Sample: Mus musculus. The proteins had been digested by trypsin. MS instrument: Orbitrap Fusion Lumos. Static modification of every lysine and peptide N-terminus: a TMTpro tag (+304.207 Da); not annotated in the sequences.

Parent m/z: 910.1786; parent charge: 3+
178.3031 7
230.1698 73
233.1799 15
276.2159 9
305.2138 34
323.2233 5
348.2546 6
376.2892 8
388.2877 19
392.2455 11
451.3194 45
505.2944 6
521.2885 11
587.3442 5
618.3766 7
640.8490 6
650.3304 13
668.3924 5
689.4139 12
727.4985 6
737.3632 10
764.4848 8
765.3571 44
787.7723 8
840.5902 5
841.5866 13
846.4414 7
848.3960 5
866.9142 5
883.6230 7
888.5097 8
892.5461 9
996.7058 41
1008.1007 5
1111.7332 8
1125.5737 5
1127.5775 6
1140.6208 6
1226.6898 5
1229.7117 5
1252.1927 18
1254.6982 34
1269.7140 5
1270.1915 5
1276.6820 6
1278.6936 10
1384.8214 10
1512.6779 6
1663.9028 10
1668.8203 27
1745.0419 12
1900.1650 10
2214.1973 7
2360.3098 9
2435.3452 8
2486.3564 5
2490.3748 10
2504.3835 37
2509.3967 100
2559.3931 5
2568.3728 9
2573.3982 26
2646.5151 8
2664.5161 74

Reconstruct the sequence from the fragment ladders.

The precursor has m/z 910.1786 and charge 3+, which gives a neutral mass of 2727.514 Da.

The y series is read from the C-terminus and starts from water plus a proton (19.018):
y1 451.3194: +432.3016 = K(+304.21)
y2 883.6230: +432.3036 = K(+304.21)
y3 996.7058: +113.0828 = L/I
y4 1111.7332: +115.0274 = D
y? 1384.8214: +273.0882 = unidentified residues
Whole peptide (MH+) minus the last y ion: 1343.70 = unidentified residues

b series (read from the N-terminus; start 1.007, a proton):
b1 392.2455: +391.2382 = S with the terminal +304.21
b2 521.2885: +129.0430 = E
b3 650.3304: +129.0419 = E
b4 765.3571: +115.0267 = D

Given the precursor mass, the b ion at 765.3571 and the y ion at 1384.8214 break bonds that are 579.35 apart: tentatively K(+304.21) + M(+15.99), order unknown

The steps fix SEED[579.35 Da][273.0882 Da]DLKK, where a mass stands for residues that they leave open. Mass does not tell L from I, so L stands for either.

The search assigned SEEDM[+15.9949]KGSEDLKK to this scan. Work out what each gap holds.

- M[+15.9949]K[+304.2071]: calculated 579.338, observed 579.35
- GSE: calculated 273.096, observed 273.0882
The peptide's calculated mass is 2727.511 Da.

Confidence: very high
Peak identities:
tag ion 305.2138
b1+ 392.2455
y1+ 451.3194
b2+ 521.2885
b3+ 650.3304
a4+ 737.3632
b4+ 765.3571
b5-CH4SO+ 848.3960
b10++ 866.9142
y2+ 883.6230
y3+ 996.7058
y4+ 1111.7332
y7+ 1384.8214
b10-CH4SO+ 1668.8203
y9-CH4SO+ 1900.1650
b12-CH4SO+ 2214.1973